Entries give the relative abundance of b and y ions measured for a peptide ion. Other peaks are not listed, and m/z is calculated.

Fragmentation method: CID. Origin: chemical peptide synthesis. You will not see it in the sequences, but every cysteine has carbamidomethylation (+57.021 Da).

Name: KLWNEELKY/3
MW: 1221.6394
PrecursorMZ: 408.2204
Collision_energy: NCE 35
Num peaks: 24
121.597 1 b2²⁺
182.081 26 y1
212.134 6 y3²⁺
214.636 3 b3²⁺
242.186 29 b2
271.658 5 b4²⁺
276.655 9 y4²⁺
310.176 20 y2
336.179 58 b5²⁺
341.176 9 y5²⁺
398.198 31 y6²⁺
400.701 53 b6²⁺
423.260 100 y3
428.266 22 b3
457.243 4 b7²⁺
491.237 9 y7²⁺
521.290 23 b8²⁺
542.309 19 b4
552.303 57 y4
671.351 16 b5
681.345 5 y5
795.388 1 y6
800.394 2 b6
913.478 5 b7

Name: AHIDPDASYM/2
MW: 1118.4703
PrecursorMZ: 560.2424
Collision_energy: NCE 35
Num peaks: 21
209.103 2 b2
313.122 51 y2
322.187 7 b3
325.151 1 b6²⁺
360.669 2 b7²⁺
400.154 13 y3
404.185 5 b8²⁺
437.214 14 b4
471.191 10 y4
485.717 25 b9²⁺
524.724 1 y9²⁺
534.267 4 b5
586.218 1 y5
649.294 11 b6
683.271 12 y6
720.331 36 b7
798.297 3 y7
807.363 86 b8
911.382 1 y8
970.427 100 b9
1048.440 1 y9

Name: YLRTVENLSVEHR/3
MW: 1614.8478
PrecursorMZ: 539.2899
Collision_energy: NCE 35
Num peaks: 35
156.593 2 y2²⁺
175.119 12 y1
217.132 1 b3²⁺
221.114 1 y3²⁺
270.648 7 y4²⁺
277.155 3 b2
312.178 26 y2
314.164 16 y5²⁺
317.190 1 b5²⁺
370.706 6 y6²⁺
381.711 3 b6²⁺
427.728 8 y7²⁺
433.256 3 b3
438.732 29 b7²⁺
441.220 36 y3
492.249 5 y8²⁺
495.274 30 b8²⁺
540.289 1 y4
541.783 1 y9²⁺
588.325 3 b10²⁺
592.307 4 y10²⁺
627.321 100 y5
633.372 8 b5
652.846 4 b11²⁺
670.357 14 y11²⁺
721.375 11 b12²⁺
726.900 9 y12²⁺
740.405 8 y6
762.414 17 b6
854.448 3 y7
876.457 30 b7
989.541 12 b8
1076.573 5 b9
1175.642 1 b10
1304.684 1 b11

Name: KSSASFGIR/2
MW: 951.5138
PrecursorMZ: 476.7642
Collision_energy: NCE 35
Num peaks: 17
175.119 3 y1
216.134 4 b2
288.203 1 y2
303.166 1 b3
325.685 1 y6²⁺
333.166 1 b7²⁺
345.224 5 y3
374.203 1 b4
461.235 2 b5
492.293 5 y4
579.325 11 y5
608.304 1 b6
650.362 9 y6
665.325 1 b7
737.394 39 y7
778.409 5 b8
824.426 100 y8

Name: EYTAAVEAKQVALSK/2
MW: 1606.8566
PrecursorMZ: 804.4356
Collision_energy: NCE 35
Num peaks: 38
234.145 7 y2
293.113 4 b2
347.229 15 y3
387.248 1 y7²⁺
394.161 5 b3
418.266 21 y4
465.198 3 b4
482.243 1 b9²⁺
487.287 1 y9²⁺
517.334 14 y5
536.235 13 b5
536.822 7 y10²⁺
546.272 2 b10²⁺
572.340 14 y11²⁺
595.806 1 b11²⁺
607.859 18 y12²⁺
631.325 4 b12²⁺
635.304 13 b6
645.393 25 y6
658.383 54 y13²⁺
687.867 2 b13²⁺
731.383 3 b14²⁺
764.346 10 b7
773.488 35 y7
835.383 7 b8
844.525 57 y8
963.478 4 b9
973.568 100 y9
1072.636 72 y10
1091.537 10 b10
1143.673 42 y11
1190.605 18 b11
1214.710 16 y12
1261.642 16 b12
1315.758 7 y13
1374.726 19 b13
1461.758 5 b14
1478.821 1 y14

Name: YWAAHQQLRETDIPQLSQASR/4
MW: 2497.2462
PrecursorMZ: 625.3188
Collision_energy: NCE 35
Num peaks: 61
231.127 1 y4²⁺
262.151 2 y2
274.643 2 y5²⁺
315.145 1 b5²⁺
331.185 3 y6²⁺
333.188 6 y3
350.150 1 b2
379.174 1 b6²⁺
395.214 1 y7²⁺
421.187 1 b3
428.548 1 b10³⁺
443.741 24 y8²⁺
461.247 12 y4
462.230 2 b11³⁺
492.224 1 b4
500.572 2 b12³⁺
500.930 2 y13³⁺
538.267 2 b13³⁺
538.625 2 y14³⁺
548.279 26 y5
570.618 4 b14³⁺
577.796 1 b9²⁺
581.311 1 y15³⁺
608.320 3 y11²⁺
613.304 16 b15³⁺
629.283 1 b5
642.318 1 b10²⁺
661.363 15 y6
669.684 1 y17³⁺
680.010 19 b17³⁺
692.841 1 b11²⁺
717.042 4 y19³⁺
722.696 3 b18³⁺
746.375 9 b19³⁺
750.355 6 b12²⁺
750.892 8 y13²⁺
757.342 1 b6
775.385 3 b20³⁺
779.068 1 y20³⁺
789.421 4 y7
806.897 100 b13²⁺
855.423 1 b14²⁺
871.463 1 y15²⁺
885.400 1 b7
886.474 1 y8
919.453 44 b15²⁺
935.492 1 y16²⁺
975.995 8 b16²⁺
998.484 1 b8
999.558 1 y9
1019.511 1 b17²⁺
1039.541 1 y18²⁺
1083.540 1 b18²⁺
1154.585 1 b9
1162.575 1 b20²⁺
1283.628 1 b10
1384.676 1 b11
1499.703 1 b12
1500.776 1 y13
1612.787 1 b13
1613.861 1 y14

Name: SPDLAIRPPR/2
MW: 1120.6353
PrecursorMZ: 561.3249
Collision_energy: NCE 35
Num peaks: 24
175.119 5 y1
185.092 2 b2
272.172 1 y2
300.119 9 b3
355.227 4 y6²⁺
369.224 20 y3
377.216 1 b7²⁺
411.769 100 y7²⁺
413.203 4 b4
425.743 1 b8²⁺
469.283 23 y8²⁺
474.269 1 b9²⁺
484.240 7 b5
517.809 7 y9²⁺
525.326 8 y4
597.324 3 b6
638.410 4 y5
709.447 3 y6
753.425 19 b7
822.531 1 y7
850.478 1 b8
937.558 1 y8
947.531 1 b9
1034.611 1 y9

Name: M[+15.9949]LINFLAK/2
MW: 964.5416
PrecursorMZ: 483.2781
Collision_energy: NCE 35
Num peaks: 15
147.113 2 y1
218.150 9 y2
261.127 23 b2
331.234 4 y3
353.218 2 y6²⁺
374.211 25 b3
409.760 1 y7²⁺
478.302 3 y4
488.254 1 b4
592.345 52 y5
635.322 3 b5
705.429 100 y6
748.406 4 b6
818.513 7 y7
819.443 8 b7

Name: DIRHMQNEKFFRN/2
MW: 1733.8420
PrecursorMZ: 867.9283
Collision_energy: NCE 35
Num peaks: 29
289.162 1 y2
385.219 2 b3
391.192 1 b6²⁺
436.230 1 y3
448.214 1 b7²⁺
522.278 1 b4
576.783 1 b9²⁺
583.299 1 y4
607.293 1 y9²⁺
650.317 1 b10²⁺
653.319 1 b5
675.822 1 y10²⁺
711.394 4 y5
723.851 1 b11²⁺
753.873 13 y11²⁺
781.377 2 b6
801.902 42 b12²⁺
810.415 100 y12²⁺
840.436 2 y6
895.420 1 b7
954.479 1 y7
1024.463 4 b8
1082.538 1 y8
1152.558 1 b9
1213.578 1 y9
1299.626 1 b10
1350.637 4 y10
1446.695 1 b11
1506.738 1 y11

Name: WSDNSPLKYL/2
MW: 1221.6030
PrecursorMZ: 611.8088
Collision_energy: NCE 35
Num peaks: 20
274.119 7 b2
295.165 73 y2
317.202 2 y5²⁺
389.146 4 b3
423.260 30 y3
475.253 1 y8²⁺
503.188 8 b4
518.769 1 y9²⁺
536.344 9 y4
546.261 43 b9²⁺
590.221 18 b5
633.397 44 y5
687.273 2 b6
720.429 15 y6
800.357 16 b7
834.472 10 y7
928.452 100 b8
949.499 26 y8
1036.531 12 y9
1091.516 16 b9

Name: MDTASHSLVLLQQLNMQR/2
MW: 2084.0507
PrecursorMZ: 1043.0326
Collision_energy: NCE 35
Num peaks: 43
303.178 1 y2
348.122 1 b3
419.159 1 b4
434.218 7 y3
506.192 2 b5
528.263 1 b10²⁺
548.261 25 y4
572.319 1 y9²⁺
643.250 11 b6
661.345 21 y5
678.395 1 y11²⁺
721.911 1 y12²⁺
730.282 14 b7
769.406 1 b14²⁺
789.404 36 y6
790.440 28 y13²⁺
826.427 7 b15²⁺
833.956 11 y14²⁺
843.367 25 b8
869.475 2 y15²⁺
891.948 1 b16²⁺
917.462 68 y7
919.999 34 y16²⁺
942.435 68 b9
977.512 4 y17²⁺
1030.546 54 y8
1055.519 28 b10
1143.630 100 y9
1168.603 41 b11
1242.699 57 y10
1296.662 23 b12
1355.783 31 y11
1424.720 17 b13
1442.815 53 y12
1537.804 20 b14
1579.874 8 y13
1651.847 8 b15
1666.906 5 y14
1737.943 1 y15
1782.888 6 b16
1838.990 1 y16
1910.946 8 b17
1954.017 1 y17

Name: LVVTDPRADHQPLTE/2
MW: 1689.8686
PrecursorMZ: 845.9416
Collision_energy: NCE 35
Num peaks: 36
249.108 2 y2
312.228 8 b3
362.192 1 y3
391.232 1 b7²⁺
413.276 2 b4
455.717 1 y8²⁺
459.245 38 y4
484.264 1 b9²⁺
528.303 18 b5
552.793 2 b10²⁺
582.294 22 y10²⁺
587.304 5 y5
616.823 21 b11²⁺
639.807 1 y11²⁺
665.349 10 b12²⁺
690.331 6 y12²⁺
721.891 27 b13²⁺
724.362 7 y6
739.865 15 y13²⁺
772.415 34 b14²⁺
781.457 9 b7
789.400 3 y14²⁺
839.389 1 y7
852.494 1 b8
910.427 2 y8
967.521 14 b9
1066.528 1 y9
1104.580 22 b10
1163.580 96 y10
1232.638 100 b11
1278.607 4 y11
1329.691 1 b12
1379.655 5 y12
1442.775 1 b13
1478.723 3 y13
1577.792 1 y14

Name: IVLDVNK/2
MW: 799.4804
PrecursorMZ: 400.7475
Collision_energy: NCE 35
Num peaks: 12
147.113 1 y1
213.160 35 b2
261.156 1 y2
326.244 2 b3
344.205 1 y6²⁺
360.224 1 y3
441.271 1 b4
475.251 5 y4
540.339 1 b5
588.335 100 y5
654.382 1 b6
687.404 4 y6